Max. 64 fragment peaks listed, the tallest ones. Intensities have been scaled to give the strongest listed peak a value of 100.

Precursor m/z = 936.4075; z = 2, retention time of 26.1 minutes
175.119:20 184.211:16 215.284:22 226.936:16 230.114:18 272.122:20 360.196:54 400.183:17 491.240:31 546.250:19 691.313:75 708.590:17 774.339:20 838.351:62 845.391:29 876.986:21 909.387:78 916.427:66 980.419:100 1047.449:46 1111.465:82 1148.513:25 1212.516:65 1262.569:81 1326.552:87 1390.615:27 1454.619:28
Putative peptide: STTQQNTMAAM[Oxidation]AEMGQR
Confidence: 0.99
Modifications: oxidation on M11
Chemical formula: C71H122N24O29S3
Calculated mass: 1870.7972 Da
Explained intensity: 79%
Bonds covered: 11 of 16
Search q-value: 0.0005
Protein match: Nitrogenase iron protein (nifH, Q0RAV4)
Measured neutral mass: 1870.800 Da
Order not fixed by the main ion series: S1-Q4, A12-E13, G15-Q16
Ion assignments: 175.119 (y1), 230.114 (TQ internal), 272.122 (b3-H2O), 360.196 (y3), 400.183 (b4-H2O), 491.240 (y4), 546.250 (b5), 691.313 (y6), 838.351 (y7), 845.391 (y8-CH4SO), 909.387 (y8), 916.427 (y9-CH4SO), 980.419 (y9), 1111.465 (y10), 1148.513 (y11-CH4SO), 1212.516 (y11), 1326.552 (y12), 1390.615 (y13-CH4SO), 1454.619 (y13)

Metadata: The biological source of the sample is Frankia alni. Recorded for this sample: strain: ACN14a. Proteolytic enzyme: trypsin. Instrument for these spectra: Q Exactive HF.